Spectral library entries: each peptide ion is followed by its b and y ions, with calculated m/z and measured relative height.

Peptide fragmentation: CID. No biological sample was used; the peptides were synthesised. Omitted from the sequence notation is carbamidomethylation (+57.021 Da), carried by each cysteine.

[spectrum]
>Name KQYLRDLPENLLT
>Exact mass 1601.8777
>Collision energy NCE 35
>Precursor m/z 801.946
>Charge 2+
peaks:
742.417 | 100 [b12^2+] / 685.875 | 90 [b11^2+] / 686.372 | 90 [y6] / 917.520 | 33 [b7] / 629.333 | 11 [b10^2+]
1143.616 | 6 [b9] / 1346.731 | 4 [y11] / 689.409 | 3 [b5] / 1474.790 | 3 [y12] / 1257.659 | 2 [b10]
1183.668 | 2 [y10] / 1370.743 | 2 [b11] / 572.311 | 2 [b9^2+] / 1014.573 | 2 [b8] / 1070.584 | 1 [y9]
737.899 | 1 [y12^2+] / 804.436 | 1 [b6] / 533.308 | 1 [b4] / 420.224 | 1 [b3] / 460.277 | 1 [y4]
257.161 | 1 [b2] / 459.264 | 1 [b7^2+] / 589.319 | 1 [y5] / 507.790 | 1 [b8^2+] / 914.483 | 1 [y8]
346.234 | 1 [y3] / 592.338 | 1 [y10^2+] / 233.150 | 1 [y2] / 1483.827 | 1 [b12]

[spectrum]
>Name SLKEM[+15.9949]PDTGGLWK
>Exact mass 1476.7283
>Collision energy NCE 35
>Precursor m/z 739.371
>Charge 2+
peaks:
639.313 | 100 [y11^2+] / 873.446 | 82 [y8] / 1149.525 | 48 [y10] / 661.367 | 47 [y6] / 1020.482 | 36 [y9]
605.296 | 31 [b5] / 817.376 | 31 [b7] / 458.261 | 25 [b4] / 1331.630 | 13 [b12] / 1145.551 | 12 [b11]
333.192 | 10 [y2] / 666.319 | 8 [b12^2+] / 695.855 | 7 [y12^2+] / 560.319 | 7 [y5] / 329.218 | 5 [b3]
1277.620 | 5 [y11] / 776.394 | 4 [y7] / 918.424 | 3 [b8] / 975.445 | 2 [b9] / 503.298 | 2 [y4]
1032.467 | 2 [b10] / 702.349 | 2 [b6] / 573.279 | 2 [b11^2+] / 516.737 | 2 [b10^2+] / 446.276 | 1 [y3]
437.227 | 1 [y8^2+] / 575.266 | 1 [y10^2+] / 488.226 | 1 [b9^2+] / 510.745 | 1 [y9^2+] / 409.192 | 1 [b7^2+]

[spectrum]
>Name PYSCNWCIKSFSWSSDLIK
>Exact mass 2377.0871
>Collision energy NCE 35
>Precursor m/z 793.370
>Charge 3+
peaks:
1059.956 | 100 [b17^2+] / 935.483 | 28 [y8] / 935.961 | 28 [y15^2+] / 1169.584 | 20 [y10] / 649.343 | 17 [y11^2+]
705.885 | 14 [y12^2+] / 1003.414 | 14 [b16^2+] / 1082.552 | 13 [y9] / 848.451 | 12 [y7] / 1081.423 | 10 [b8]
662.372 | 10 [y6] / 878.940 | 7 [y14^2+] / 765.829 | 7 [b12^2+] / 648.779 | 5 [b10^2+] / 785.900 | 5 [y13^2+]
722.313 | 5 [b11^2+] / 808.308 | 5 [b6] / 575.340 | 4 [y5] / 968.339 | 4 [b7] / 373.281 | 4 [y3]
261.123 | 3 [b2] / 1297.679 | 3 [y11] / 605.263 | 3 [b9^2+] / 1116.498 | 3 [b18^2+] / 1209.518 | 2 [b9]
348.155 | 2 [b3] / 508.186 | 2 [b4] / 902.385 | 2 [b14^2+] / 622.229 | 2 [b5] / 858.869 | 1 [b13^2+]
1410.763 | 1 [y12] / 488.308 | 1 [y4] / 945.901 | 1 [b15^2+] / 585.295 | 1 [y10^2+] / 260.197 | 1 [y2]
1570.793 | 1 [y13] / 468.245 | 1 [y8^2+] / 1296.550 | 1 [b10] / 1530.650 | 1 [b12] / 1443.618 | 1 [b11]
424.729 | 1 [y7^2+] / 288.174 | 1 [y5^2+] / 1756.873 | 1 [y14] / 1716.730 | 1 [b13]

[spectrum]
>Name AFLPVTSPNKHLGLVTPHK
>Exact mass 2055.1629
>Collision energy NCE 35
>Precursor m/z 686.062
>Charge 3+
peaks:
862.994 | 100 [y16^2+] / 864.530 | 38 [y8] / 653.369 | 19 [b12^2+] / 764.933 | 14 [y14^2+] / 751.446 | 13 [y7]
919.536 | 7 [y17^2+] / 955.536 | 7 [b18^2+] / 219.113 | 7 [b2] / 814.468 | 5 [y15^2+] / 670.893 | 5 [y12^2+]
714.410 | 5 [y13^2+] / 596.827 | 5 [b11^2+] / 738.422 | 5 [b14^2+] / 332.197 | 5 [b3] / 581.341 | 4 [y5]
787.956 | 4 [b15^2+] / 622.367 | 3 [y11^2+] / 629.366 | 3 [b6] / 482.272 | 3 [y4] / 838.480 | 2 [b16^2+]
381.224 | 2 [y3] / 528.298 | 2 [b10^2+] / 528.318 | 2 [b5] / 432.769 | 2 [y8^2+] / 694.425 | 1 [y6]
565.346 | 1 [y10^2+] / 501.298 | 1 [y9^2+] / 1001.589 | 1 [y9] / 1129.684 | 1 [y10] / 284.172 | 1 [y2]
1243.727 | 1 [y11] / 927.493 | 1 [b9] / 716.398 | 1 [b7] / 1055.588 | 1 [b10] / 887.007 | 1 [b17^2+]
429.250 | 1 [b4] / 993.070 | 1 [y18^2+] / 813.451 | 1 [b8] / 1192.647 | 1 [b11] / 376.227 | 1 [y7^2+]
1340.780 | 1 [y12] / 291.174 | 1 [y5^2+] / 191.116 | 1 [y3^2+] / 1574.905 | 1 [b15] / 1475.837 | 1 [b14]

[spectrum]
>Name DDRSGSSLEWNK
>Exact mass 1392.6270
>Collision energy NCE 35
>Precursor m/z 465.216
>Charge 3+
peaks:
576.278 | 100 [y4] / 447.235 | 97 [y3] / 409.686 | 51 [b8^2+] / 345.184 | 28 [y5^2+] / 624.268 | 20 [b11^2+]
705.280 | 19 [b7] / 474.194 | 18 [b4] / 474.207 | 18 [b9^2+] / 689.362 | 16 [y5] / 618.248 | 14 [b6]
388.701 | 14 [y6^2+] / 387.162 | 12 [b3] / 432.217 | 12 [y7^2+] / 567.247 | 11 [b10^2+] / 531.216 | 10 [b5]
353.144 | 8 [b7^2+] / 818.364 | 7 [b8] / 582.294 | 6 [y10^2+] / 288.642 | 5 [y4^2+] / 261.156 | 5 [y2]
147.113 | 4 [y1] / 309.628 | 4 [b6^2+] / 776.394 | 4 [y6] / 231.061 | 2 [b2] / 947.406 | 2 [b9]
504.243 | 2 [y9^2+] / 266.112 | 2 [b5^2+] / 224.121 | 1 [y3^2+] / 863.426 | 1 [y7] / 194.085 | 1 [b3^2+]
920.447 | 1 [y8] / 1007.479 | 1 [y9] / 1163.580 | 1 [y10] / 131.081 | 1 [y2^2+] / 1133.486 | 1 [b10]

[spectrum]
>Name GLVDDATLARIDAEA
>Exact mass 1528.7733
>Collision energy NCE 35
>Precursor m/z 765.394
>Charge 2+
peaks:
720.870 | 100 [b14^2+] / 745.384 | 27 [y7] / 674.347 | 26 [y6] / 1125.626 | 24 [b11] / 1311.690 | 22 [b13]
1012.542 | 22 [b10] / 656.349 | 18 [b13^2+] / 1240.653 | 16 [b12] / 856.441 | 13 [b9] / 858.468 | 11 [y8]
959.516 | 11 [y9] / 785.404 | 9 [b8] / 518.246 | 8 [y5] / 672.320 | 7 [b7] / 1260.607 | 6 [y12]
571.272 | 5 [b6] / 1030.553 | 5 [y10] / 620.830 | 5 [b12^2+] / 680.341 | 4 [y13^2+] / 290.135 | 4 [y3]
500.235 | 3 [b5] / 405.162 | 3 [y4] / 1145.580 | 3 [y11] / 385.208 | 2 [b4] / 270.181 | 2 [b3]
506.775 | 1 [b10^2+] / 563.317 | 1 [b11^2+] / 573.293 | 1 [y11^2+] / 630.807 | 1 [y12^2+] / 219.098 | 1 [y2]
1359.675 | 1 [y13] / 373.196 | 1 [y7^2+] / 480.261 | 1 [y9^2+] / 515.780 | 1 [y10^2+] / 1440.733 | 1 [b14]

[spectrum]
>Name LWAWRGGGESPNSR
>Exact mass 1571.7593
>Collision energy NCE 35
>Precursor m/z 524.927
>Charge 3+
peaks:
637.305 | 100 [y12^2+] / 300.171 | 26 [b2] / 601.787 | 19 [y11^2+] / 730.345 | 16 [y13^2+] / 507.251 | 14 [b9^2+]
508.747 | 5 [y10^2+] / 473.247 | 4 [y4] / 371.208 | 3 [b3] / 560.279 | 3 [y5] / 713.388 | 3 [b5]
430.696 | 2 [y9^2+] / 656.315 | 2 [b12^2+] / 699.831 | 1 [b13^2+] / 357.198 | 1 [b5^2+] / 803.364 | 1 [y8]
237.127 | 1 [y4^2+] / 414.219 | 1 [b7^2+] / 280.643 | 1 [y5^2+] / 550.767 | 1 [b10^2+] / 599.294 | 1 [b11^2+]
175.119 | 1 [y1] / 442.730 | 1 [b8^2+] / 188.601 | 1 [y3^2+] / 262.151 | 1 [y2] / 402.186 | 1 [y8^2+]
746.343 | 1 [y7] / 860.386 | 1 [y9] / 373.675 | 1 [y7^2+] / 376.194 | 1 [y3] / 827.431 | 1 [b7]
770.410 | 1 [b6] / 557.287 | 1 [b4] / 689.321 | 1 [y6] / 884.453 | 1 [b8] / 1013.495 | 1 [b9]
1100.527 | 1 [b10] / 345.164 | 1 [y6^2+]

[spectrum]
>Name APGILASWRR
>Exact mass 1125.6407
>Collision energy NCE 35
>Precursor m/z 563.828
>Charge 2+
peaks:
528.309 | 100 [y9^2+] / 479.783 | 92 [y8^2+] / 952.536 | 86 [b9] / 788.453 | 37 [y6] / 675.369 | 35 [y5]
175.119 | 34 [y1] / 339.203 | 32 [b4] / 452.287 | 30 [b5] / 604.331 | 24 [y4] / 451.272 | 21 [y7^2+]
226.119 | 19 [b3] / 394.730 | 17 [y6^2+] / 523.324 | 13 [b6] / 517.299 | 11 [y3] / 958.558 | 8 [y8]
901.537 | 8 [y7] / 476.772 | 7 [b9^2+] / 338.188 | 5 [y5^2+] / 331.220 | 4 [y2] / 610.356 | 4 [b7]
169.097 | 4 [b2] / 796.435 | 3 [b8] / 1055.611 | 1 [y9]

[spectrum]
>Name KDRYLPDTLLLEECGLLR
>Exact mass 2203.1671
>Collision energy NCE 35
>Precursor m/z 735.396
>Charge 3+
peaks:
664.882 | 100 [b11^2+] / 608.340 | 83 [b10^2+] / 608.342 | 83 [y10^2+] / 876.424 | 67 [y7] / 989.505 | 49 [b8]
989.508 | 49 [y8] / 551.798 | 44 [b9^2+] / 551.800 | 44 [y9^2+] / 958.993 | 36 [b16^2+] / 1015.535 | 35 [b17^2+]
793.925 | 34 [b13^2+] / 747.382 | 32 [y6] / 618.339 | 31 [y5] / 716.379 | 27 [y12^2+] / 873.940 | 24 [b14^2+]
1102.589 | 21 [b9] / 1102.593 | 21 [y9] / 458.309 | 17 [y4] / 902.451 | 15 [b15^2+] / 902.979 | 15 [y15^2+]
1038.543 | 15 [y17^2+] / 676.378 | 14 [b5] / 888.457 | 9 [b7] / 288.203 | 8 [y2] / 981.030 | 7 [y16^2+]
495.256 | 7 [b8^2+] / 495.258 | 7 [y8^2+] / 1215.673 | 7 [b10] / 1215.677 | 7 [y10] / 821.448 | 6 [y14^2+]
658.866 | 6 [y11^2+] / 444.732 | 5 [b7^2+] / 773.430 | 5 [b6] / 401.287 | 5 [y3] / 729.404 | 4 [b12^2+]
1316.724 | 2 [y11] / 563.294 | 2 [b4] / 374.195 | 2 [y6^2+] / 400.230 | 2 [b3] / 387.219 | 2 [b6^2+]
1328.757 | 1 [b11] / 244.129 | 1 [b2] / 438.716 | 1 [y7^2+] / 1457.800 | 1 [b12] / 282.150 | 1 [b4^2+]
309.673 | 1 [y5^2+] / 1431.751 | 1 [y12]